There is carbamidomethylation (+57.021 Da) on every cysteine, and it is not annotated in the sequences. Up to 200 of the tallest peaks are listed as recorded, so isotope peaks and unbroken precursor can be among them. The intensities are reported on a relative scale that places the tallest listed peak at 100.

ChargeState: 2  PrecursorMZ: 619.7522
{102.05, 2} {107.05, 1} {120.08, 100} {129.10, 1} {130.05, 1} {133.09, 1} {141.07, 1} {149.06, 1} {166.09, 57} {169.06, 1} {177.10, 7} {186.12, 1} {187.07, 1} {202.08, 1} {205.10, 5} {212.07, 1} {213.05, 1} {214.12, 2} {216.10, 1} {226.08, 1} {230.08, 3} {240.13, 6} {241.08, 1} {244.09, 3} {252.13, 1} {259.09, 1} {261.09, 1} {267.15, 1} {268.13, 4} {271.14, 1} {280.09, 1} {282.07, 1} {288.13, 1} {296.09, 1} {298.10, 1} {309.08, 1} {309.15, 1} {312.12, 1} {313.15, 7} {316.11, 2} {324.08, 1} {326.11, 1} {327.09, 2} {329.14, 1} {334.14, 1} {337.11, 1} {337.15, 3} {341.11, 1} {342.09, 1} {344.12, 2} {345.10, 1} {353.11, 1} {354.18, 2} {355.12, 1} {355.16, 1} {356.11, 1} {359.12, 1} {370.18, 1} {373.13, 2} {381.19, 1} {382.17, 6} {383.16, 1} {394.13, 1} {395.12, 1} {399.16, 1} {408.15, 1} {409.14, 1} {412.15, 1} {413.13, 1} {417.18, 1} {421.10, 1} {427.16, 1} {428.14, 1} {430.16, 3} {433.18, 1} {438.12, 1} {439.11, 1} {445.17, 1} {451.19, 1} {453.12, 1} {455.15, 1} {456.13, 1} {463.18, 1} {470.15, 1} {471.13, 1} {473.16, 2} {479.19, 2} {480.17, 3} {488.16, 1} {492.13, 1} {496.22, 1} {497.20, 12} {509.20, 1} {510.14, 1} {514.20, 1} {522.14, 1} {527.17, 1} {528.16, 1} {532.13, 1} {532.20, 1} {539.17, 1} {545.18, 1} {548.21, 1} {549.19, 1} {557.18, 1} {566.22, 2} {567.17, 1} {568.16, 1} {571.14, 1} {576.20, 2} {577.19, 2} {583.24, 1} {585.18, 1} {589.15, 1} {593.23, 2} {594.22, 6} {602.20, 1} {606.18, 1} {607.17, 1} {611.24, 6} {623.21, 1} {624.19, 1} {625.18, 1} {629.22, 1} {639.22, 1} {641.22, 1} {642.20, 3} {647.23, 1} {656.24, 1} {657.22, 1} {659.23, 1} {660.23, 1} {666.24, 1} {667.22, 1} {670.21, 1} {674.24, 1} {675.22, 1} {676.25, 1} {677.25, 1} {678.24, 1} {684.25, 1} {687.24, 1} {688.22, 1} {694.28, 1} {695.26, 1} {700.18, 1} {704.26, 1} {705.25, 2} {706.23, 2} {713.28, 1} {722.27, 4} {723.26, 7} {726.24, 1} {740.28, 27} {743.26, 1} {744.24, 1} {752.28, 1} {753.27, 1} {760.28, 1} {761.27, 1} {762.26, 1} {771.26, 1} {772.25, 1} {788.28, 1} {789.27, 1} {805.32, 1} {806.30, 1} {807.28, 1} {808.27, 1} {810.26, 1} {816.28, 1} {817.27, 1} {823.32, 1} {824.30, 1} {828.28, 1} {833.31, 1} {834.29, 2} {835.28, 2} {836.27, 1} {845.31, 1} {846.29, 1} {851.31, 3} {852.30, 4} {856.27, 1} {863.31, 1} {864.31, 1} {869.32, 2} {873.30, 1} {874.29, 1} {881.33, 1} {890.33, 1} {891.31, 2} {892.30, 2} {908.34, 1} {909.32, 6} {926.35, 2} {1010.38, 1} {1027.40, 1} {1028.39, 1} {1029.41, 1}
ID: (-17.03)-QGVNDNEEGFF
Certainty: 99%
PTMs: cyclisation to pyroglutamate on the N-terminus | Calculated monoisotopic mass: 1237.4887 Da | Matched intensity: 76% | Bond coverage: 9 of 10 | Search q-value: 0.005 | Organism: Homo sapiens | Residues whose order the peaks leave open: Q1-G2
Assignments:
- 166.09: y(1) +F
- 313.15: y(2) +F
- 370.18: y(3) +G
- 169.06: b(2) +(-17.03)-QG
- 268.13: b(3) +V
- 382.17: b(4) +N
- 497.20: b(5) +D
- 611.24: b(6) +N
- 740.28: b(7) +E
- 869.32: b(8) +E
- 926.35: b(9) +G
- 479.19: b(5)-H2O
- 480.17: b(5)-NH3
- 593.23: b(6)-H2O
- 594.22: b(6)-NH3
- 722.27: b(7)-H2O
- 723.26: b(7)-NH3
- 851.31: b(8)-H2O
- 852.30: b(8)-NH3
- 908.34: b(9)-H2O
- 909.32: b(9)-NH3
- 141.07: a(2)
- 240.13: a(3)
- 354.18: a(4)
- 583.24: a(6)
- 177.10: internal-GF-CO
- 186.12: internal-VN-CO
- 187.07: internal-EG
- 202.08: internal-ND-CO
- 205.10: internal-GF
- 214.12: internal-VN
- 216.10: internal-NE-CO
- 226.08: internal-NE-H2O
- 230.08: internal-ND
- 241.08: internal-EE-H2O
- 244.09: internal-NE
- 259.09: internal-EE
- 271.14: internal-GVN
- 298.10: internal-EEG-H2O
- 316.11: internal-EEG
- 329.14: internal-VND
- 334.14: internal-EGF
- 341.11: internal-DNE-H2O
- 344.12: internal-NDN
- 355.12: internal-NEE-H2O
- 359.12: internal-DNE
- 373.13: internal-NEE
- 430.16: internal-NEEG
- 463.18: internal-EEGF
- 473.16: internal-NDNE
- 488.16: internal-DNEE
- 102.05: immonium E
- 120.08: immonium F

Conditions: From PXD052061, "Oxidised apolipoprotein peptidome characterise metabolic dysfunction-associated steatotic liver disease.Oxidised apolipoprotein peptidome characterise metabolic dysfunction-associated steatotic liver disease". The material is from Homo sapiens. Sample details: material: serum. Data were acquired on peptides that had not been treated with a protease. Run on Q Exactive.